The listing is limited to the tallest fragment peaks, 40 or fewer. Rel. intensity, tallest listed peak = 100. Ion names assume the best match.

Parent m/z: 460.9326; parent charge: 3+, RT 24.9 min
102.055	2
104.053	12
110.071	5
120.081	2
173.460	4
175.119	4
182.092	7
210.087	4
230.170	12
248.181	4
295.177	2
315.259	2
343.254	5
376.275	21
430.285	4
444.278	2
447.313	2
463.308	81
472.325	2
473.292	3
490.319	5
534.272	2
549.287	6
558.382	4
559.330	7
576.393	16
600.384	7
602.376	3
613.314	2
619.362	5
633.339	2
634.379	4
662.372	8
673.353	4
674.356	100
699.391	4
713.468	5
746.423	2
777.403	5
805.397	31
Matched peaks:
- b4+, 674.356
- y2+, 463.308
- b5+, 805.397
- y1+, 376.275
- y3+, 576.393
- M immonium, 104.053
- intact tag, 230.170
- b3+, 559.330
- a5+, 777.403
- b1+, 343.254
- b2+, 430.285
- y3-H2O+, 558.382
- E immonium, 102.055
- a1+, 315.259
Rank 1: (tmt)-LSEDMLSK(tmt) [0.99]
Modified residues: a TMT 6/10/11-plex tag on the N-terminus and a TMT 6/10/11-plex tag on K8
Share of listed intensity explained: 75%
Backbone bonds with an ion: 7 of 7
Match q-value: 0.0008
From protein: Dynein axonemal heavy chain 8 (DNAH8, Q96JB1)
Residues the ladder does not order: none

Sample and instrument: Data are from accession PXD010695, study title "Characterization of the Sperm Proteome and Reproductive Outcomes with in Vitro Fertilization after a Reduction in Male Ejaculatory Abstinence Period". Material from Homo sapiens was analysed. Sample conditions: material: sperm from semen; clinical group: normal. Digestion was done with trypsin. Acquisition details: instrument Orbitrap Fusion, fragmentation HCD.